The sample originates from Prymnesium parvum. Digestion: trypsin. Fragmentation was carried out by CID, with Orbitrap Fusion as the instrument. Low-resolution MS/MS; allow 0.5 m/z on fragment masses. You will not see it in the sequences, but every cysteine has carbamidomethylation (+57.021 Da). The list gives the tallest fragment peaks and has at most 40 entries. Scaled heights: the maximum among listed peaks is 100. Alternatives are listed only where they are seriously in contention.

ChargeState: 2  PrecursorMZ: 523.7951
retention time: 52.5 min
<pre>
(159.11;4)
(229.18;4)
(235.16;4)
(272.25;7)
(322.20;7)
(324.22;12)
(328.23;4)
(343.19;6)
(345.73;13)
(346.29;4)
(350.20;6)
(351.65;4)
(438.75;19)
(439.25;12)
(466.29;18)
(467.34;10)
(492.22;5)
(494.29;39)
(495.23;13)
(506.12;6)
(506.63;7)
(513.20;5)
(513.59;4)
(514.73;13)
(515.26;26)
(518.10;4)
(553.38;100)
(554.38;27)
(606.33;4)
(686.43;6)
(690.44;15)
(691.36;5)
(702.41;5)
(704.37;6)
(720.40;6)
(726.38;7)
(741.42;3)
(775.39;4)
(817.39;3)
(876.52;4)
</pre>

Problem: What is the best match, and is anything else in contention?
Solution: GIWHPIAPR
Estimated probability: 0.99

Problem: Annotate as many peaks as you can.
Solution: y5 553.38, b4 494.29, y5 isotope 554.38, y7++ 438.75, a4 466.29, y6 690.44, precursor-H2O++ 514.73, b4 isotope 495.23, y6++ 345.73, y2 272.25, y3 343.19, b6-H2O 686.43, b6 704.37, y6 isotope 691.36, b7 775.39, immonium W 159.11, y7 876.52

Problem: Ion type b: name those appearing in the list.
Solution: b4, b6 and b7.

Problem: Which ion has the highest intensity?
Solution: m/z 553.38 is y5: the last 5 residues (PIAPR), charge 1+.

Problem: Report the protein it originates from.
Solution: magnesium chelatase (AB1Y20_016567, A0AB34ICV3), residues 303 to 311.